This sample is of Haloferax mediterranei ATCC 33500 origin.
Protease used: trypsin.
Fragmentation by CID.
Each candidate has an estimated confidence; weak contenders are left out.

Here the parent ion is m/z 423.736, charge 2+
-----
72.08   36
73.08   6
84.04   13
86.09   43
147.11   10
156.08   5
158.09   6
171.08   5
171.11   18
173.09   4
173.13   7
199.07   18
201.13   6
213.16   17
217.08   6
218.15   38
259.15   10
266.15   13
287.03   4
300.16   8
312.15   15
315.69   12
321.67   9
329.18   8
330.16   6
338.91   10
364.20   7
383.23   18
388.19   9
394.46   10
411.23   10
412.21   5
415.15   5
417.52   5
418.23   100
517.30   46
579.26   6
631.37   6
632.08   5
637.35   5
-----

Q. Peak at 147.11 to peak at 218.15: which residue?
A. Gap: 71.04 | Match: alanine (A) | Residue mass: 71.04

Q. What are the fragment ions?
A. 72.08 = V immonium, 73.08 = V immonium iso1, 84.04 = E-H2O immonium, 86.09 = L/I immonium, 147.11 = y1, 171.11 = int VA, 199.07 = b2-H2O, 213.16 = int LV, 217.08 = b2, 218.15 = y2, 312.15 = b3-H2O, 315.69 = y6++, 329.18 = y3-H2O, 330.16 = b3, 411.23 = b4-H2O, 418.23 = y4, 517.30 = y5

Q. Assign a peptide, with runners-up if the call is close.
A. ESLVAEAK
Confidence: 0.98

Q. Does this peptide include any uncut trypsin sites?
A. Missed cleavages: none.

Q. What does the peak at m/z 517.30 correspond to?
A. What appears at m/z 517.30 is y5, namely the last 5 residues (VAEAK), charge 1+.

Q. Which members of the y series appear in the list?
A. y1, y2, y4, y5 and y6.